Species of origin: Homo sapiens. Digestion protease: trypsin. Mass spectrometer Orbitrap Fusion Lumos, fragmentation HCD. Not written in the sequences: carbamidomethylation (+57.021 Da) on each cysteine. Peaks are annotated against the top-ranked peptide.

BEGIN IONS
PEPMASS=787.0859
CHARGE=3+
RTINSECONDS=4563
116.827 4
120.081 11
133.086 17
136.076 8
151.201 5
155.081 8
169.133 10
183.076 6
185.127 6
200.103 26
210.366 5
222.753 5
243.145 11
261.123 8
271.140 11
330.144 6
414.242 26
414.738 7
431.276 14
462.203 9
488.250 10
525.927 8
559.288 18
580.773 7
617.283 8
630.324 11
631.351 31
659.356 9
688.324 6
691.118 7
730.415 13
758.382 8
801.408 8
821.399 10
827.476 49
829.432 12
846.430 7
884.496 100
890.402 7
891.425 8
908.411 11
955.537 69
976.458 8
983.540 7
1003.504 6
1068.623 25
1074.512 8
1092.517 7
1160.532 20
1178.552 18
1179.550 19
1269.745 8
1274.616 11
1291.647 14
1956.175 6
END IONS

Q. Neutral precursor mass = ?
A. Taking the proton mass 1.00728 off the m/z and then multiplying by 3 gives 2358.236 Da.

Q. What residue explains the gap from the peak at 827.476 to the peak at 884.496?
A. That is a gap of 57.020, so it matches glycine (G) (residue mass 57.021).

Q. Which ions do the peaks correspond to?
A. 431.276 y3 +YLK[+8.0142] | 631.351 y5 +AE | 730.415 y6 +V | 827.476 y7 +P | 414.242 y7 2+ | 884.496 y8 +G | 955.537 y9 +A | 1068.623 y10 +L | 200.103 b3 +AGA | 271.140 b4 +A | 630.324 b7 +PYV | 758.382 b8 +Q | 829.432 b9 +A | 1178.552 b12 +FDS | 1291.647 b13 +L | 1160.532 b12-H2O | 1274.616 b13-NH3 | 243.145 a4 | 155.081 int. GP | 185.127 int. LA | 261.123 int. PY | 462.203 int. QAFD | 488.250 int. PYVQ | 559.288 int. PYVQA | 120.081 immonium F | 136.076 immonium Y | 1179.550 b12 M+1

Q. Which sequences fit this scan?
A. AGAAPYVQAFDSLLAGPVAEYLK[+8.0142] (confident)

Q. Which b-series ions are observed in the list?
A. b3, b4, b7, b8, b9, b12 and b13.